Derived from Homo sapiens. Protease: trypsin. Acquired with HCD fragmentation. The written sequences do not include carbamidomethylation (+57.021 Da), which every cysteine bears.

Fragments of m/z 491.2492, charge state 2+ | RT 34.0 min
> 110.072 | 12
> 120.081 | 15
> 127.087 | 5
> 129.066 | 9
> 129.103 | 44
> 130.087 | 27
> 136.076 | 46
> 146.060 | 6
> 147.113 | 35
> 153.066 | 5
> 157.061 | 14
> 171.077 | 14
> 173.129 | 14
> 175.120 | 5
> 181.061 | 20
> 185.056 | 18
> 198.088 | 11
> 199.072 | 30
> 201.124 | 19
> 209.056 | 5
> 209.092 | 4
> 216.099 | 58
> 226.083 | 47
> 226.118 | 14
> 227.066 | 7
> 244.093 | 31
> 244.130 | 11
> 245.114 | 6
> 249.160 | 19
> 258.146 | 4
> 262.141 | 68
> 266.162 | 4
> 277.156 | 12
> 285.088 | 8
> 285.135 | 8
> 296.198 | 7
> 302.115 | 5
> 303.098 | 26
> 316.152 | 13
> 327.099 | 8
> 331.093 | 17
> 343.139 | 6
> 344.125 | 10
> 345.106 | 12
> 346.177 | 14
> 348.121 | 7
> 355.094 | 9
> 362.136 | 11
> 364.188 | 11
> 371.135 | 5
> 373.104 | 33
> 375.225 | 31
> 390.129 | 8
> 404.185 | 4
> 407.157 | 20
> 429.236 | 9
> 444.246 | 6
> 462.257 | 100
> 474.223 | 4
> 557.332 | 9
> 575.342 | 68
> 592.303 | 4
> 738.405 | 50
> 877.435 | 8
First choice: NEYLSLDK
Probability correct: 99%
Close rivals: nothing close
PTMs: none; Calculated monoisotopic mass: 980.4815 Da; Precursor mass error: +2.4 ppm; Order not shown by the fragments: N1-E2
Fragment annotation:
mz,ion
129.103,y(1)-H2O
130.087,y(1)-NH3
136.076,immonium Y
147.113,y(1)
173.129,int(LS-CO)
201.124,int(LS)
216.099,a(2)
226.083,b(2)-H2O
227.066,b(2)-NH3
244.093,b(2)
244.130,y(2)-H2O
245.114,y(2)-NH3
249.160,int(YL-CO)
262.141,y(2)
277.156,int(YL)
316.152,int(SLD)
346.177,int(YLS-H2O)
364.188,int(YLS)
375.225,y(3)
390.129,b(3)-NH3
407.157,b(3)
429.236,int(LSLD)
444.246,y(4)-H2O
462.257,y(4)
557.332,y(5)-H2O
575.342,y(5)
738.405,y(6)